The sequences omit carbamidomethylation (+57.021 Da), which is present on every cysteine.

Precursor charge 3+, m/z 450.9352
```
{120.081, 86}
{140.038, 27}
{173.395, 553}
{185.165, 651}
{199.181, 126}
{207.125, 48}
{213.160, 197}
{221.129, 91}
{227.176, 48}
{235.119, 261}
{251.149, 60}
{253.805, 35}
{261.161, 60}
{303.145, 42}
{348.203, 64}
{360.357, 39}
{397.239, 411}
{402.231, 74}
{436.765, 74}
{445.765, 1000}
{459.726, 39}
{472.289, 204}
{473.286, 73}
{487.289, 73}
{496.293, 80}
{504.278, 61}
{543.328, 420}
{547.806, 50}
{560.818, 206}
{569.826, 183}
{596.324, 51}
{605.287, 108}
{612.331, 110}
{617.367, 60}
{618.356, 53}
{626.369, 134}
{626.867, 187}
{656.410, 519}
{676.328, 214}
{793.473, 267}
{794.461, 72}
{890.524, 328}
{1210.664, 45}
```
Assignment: VLFTPHLAPISR
Match confidence: almost certain, 99%
Alternative assignments: nothing close
Mods: none
Formula: C64H103N17O15
Bond coverage: 8 of 11
Taxon: Ferrimicrobium acidiphilum
Neutral mass: 1349.784 Da
Matched peaks: 472.289 y4, 543.328 y5 +A, 656.410 y6 +L, 793.473 y7 +H, 397.239 y7^2+, 890.524 y8 +P, 445.765 y8^2+, 496.293 y9^2+ +T, 569.826 y10^2+ +F, 626.369 y11^2+ +L, 213.160 b2 +VL, 348.203 b6^2+, 436.765 y8-18^2+, 487.289 y9-18^2+, 560.818 y10-18^2+, 617.367 y11-18^2+, 185.165 a2, 207.125 internal-PH-28, 235.119 internal-PH, 251.149 internal-HL, 261.161 internal-LF, 120.081 imm. F, 626.867 y11^2+ isotope

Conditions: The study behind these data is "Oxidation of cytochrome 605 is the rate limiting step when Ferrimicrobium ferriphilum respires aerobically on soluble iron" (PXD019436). The sample derives from Ferrimicrobium acidiphilum DSM 19497. Sample conditions: run type: fraction series; strain: DSM 19497; material: cells; fraction: basic reverse phase fraction 04. Protein cleavage by trypsin. Recorded with HCD fragmentation (instrument: Orbitrap Fusion).